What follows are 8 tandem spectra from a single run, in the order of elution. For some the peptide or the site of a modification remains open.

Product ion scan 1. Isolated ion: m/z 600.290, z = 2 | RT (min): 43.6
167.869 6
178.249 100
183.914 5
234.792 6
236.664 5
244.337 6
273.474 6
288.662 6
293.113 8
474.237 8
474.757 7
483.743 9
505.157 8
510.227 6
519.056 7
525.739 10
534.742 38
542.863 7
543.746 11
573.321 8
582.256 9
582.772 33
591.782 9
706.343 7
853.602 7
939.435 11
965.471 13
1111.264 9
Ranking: unidentified

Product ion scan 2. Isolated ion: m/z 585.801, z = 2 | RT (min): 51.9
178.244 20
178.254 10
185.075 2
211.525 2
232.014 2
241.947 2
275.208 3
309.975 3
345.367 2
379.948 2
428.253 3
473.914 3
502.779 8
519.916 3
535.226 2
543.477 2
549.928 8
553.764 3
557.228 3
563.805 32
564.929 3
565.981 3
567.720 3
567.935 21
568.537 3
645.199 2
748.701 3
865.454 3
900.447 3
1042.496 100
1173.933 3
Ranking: unknown

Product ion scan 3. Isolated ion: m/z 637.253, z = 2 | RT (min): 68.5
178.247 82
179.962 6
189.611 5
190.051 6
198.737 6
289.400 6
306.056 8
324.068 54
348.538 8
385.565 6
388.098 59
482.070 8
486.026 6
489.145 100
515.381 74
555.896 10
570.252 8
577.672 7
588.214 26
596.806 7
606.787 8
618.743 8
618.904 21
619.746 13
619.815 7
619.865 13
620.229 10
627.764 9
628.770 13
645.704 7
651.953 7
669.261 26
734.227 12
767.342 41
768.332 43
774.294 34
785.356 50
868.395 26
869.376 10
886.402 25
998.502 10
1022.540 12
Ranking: none found

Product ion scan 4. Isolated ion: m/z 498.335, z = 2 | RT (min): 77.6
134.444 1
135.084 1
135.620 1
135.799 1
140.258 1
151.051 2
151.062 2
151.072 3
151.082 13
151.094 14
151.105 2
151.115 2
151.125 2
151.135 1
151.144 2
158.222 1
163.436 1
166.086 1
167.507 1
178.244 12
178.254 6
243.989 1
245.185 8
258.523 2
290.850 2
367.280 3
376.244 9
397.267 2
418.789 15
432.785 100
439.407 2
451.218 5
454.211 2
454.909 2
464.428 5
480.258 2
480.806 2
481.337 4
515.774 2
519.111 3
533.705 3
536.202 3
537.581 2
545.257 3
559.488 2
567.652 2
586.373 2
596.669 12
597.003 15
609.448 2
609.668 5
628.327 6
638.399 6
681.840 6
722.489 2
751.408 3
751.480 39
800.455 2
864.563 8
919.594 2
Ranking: no reliable match

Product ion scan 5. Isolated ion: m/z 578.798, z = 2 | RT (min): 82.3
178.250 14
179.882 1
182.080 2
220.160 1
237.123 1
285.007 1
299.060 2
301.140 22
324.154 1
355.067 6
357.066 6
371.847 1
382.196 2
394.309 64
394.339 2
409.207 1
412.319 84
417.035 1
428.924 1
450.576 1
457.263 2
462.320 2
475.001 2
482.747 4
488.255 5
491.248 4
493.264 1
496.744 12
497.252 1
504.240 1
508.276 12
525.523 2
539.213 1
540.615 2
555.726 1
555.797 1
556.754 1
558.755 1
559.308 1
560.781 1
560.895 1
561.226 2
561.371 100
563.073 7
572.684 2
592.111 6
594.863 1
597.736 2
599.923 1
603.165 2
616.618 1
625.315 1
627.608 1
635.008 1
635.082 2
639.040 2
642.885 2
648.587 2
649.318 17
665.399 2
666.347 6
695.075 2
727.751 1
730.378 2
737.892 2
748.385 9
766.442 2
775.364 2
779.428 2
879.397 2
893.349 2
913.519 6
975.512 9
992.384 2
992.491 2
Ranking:
- TEFIGTVNIY: 90%
Modified residues: none; Molecular formula: C54H81N11O17; From protein: Lipopolysaccharide-responsive and beige-like anchor protein (LRBA, P50851); Organism: Homo sapiens
Annotation: 182.080 (y1), 409.207 (y3), 491.248 (b4), 508.276 (y4), 649.318 (b6), 666.347 (y6), 730.378 (b7-H2O), 748.385 (b7), 779.428 (y7), 975.512 (b9)

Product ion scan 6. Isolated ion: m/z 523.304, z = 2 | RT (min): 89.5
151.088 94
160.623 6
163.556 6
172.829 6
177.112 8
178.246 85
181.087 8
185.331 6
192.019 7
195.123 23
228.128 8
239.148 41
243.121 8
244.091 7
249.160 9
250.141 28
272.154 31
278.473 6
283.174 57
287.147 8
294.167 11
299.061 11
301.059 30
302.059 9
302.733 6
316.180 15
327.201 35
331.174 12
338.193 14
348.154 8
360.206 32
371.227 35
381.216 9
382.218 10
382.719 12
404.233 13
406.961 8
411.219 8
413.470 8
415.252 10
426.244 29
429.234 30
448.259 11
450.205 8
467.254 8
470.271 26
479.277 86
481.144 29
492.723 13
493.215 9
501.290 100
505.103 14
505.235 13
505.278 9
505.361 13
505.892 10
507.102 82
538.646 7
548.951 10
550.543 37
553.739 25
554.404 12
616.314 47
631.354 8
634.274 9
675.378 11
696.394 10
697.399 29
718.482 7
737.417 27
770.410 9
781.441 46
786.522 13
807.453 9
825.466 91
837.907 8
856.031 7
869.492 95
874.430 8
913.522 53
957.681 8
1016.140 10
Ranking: no reliable match

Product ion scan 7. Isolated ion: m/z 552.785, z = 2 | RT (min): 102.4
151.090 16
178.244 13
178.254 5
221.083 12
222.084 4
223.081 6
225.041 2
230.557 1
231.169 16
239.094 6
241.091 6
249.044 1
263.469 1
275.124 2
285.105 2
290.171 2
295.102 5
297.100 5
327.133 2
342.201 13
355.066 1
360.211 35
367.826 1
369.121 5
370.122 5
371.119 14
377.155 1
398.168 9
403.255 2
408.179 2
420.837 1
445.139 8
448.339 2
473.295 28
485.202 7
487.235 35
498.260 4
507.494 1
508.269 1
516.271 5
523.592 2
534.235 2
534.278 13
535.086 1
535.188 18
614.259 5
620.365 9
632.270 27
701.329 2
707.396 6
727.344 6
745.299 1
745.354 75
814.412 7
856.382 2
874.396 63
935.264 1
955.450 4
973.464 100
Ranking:
- YYASFLEVL: 99%
Modified residues: none; Molecular formula: C55H77N9O15; From protein: Eukaryotic translation initiation factor 3 subunit J (EIF3J, O75822); Organism: Homo sapiens
Annotation: 231.169 (y2), 327.133 (b2), 342.201 (y3-H2O), 360.211 (y3), 398.168 (b3), 473.295 (y4), 485.202 (b4), 614.259 (b5-H2O), 620.365 (y5), 632.270 (b5), 707.396 (y6), 727.344 (b6-H2O), 745.354 (b6), 856.382 (b7-H2O), 874.396 (b7), 955.450 (b8-H2O), 973.464 (b8)
Probably mixed in: YYLNFISAI (2+, m/z 552.29): 290.171 (y3), 403.255 (y4), 701.329 (b5), 814.412 (b6)

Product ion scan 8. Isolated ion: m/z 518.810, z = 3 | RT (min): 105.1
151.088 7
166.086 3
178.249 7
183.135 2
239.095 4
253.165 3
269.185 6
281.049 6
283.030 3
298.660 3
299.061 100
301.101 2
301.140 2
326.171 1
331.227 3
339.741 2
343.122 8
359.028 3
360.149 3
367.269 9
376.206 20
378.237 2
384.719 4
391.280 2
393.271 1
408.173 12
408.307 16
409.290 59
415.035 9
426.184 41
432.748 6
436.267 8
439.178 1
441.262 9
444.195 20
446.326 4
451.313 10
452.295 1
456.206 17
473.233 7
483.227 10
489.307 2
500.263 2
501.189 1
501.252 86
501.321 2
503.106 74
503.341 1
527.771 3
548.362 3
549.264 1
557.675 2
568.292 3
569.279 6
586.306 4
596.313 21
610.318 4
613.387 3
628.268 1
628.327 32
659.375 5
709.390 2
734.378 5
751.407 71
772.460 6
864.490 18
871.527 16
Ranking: unassigned

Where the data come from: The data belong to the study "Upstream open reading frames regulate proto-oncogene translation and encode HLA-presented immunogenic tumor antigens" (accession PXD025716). Source species: Homo sapiens. Which protease was used? None; the peptides were measured undigested. Precursors were fragmented using CID.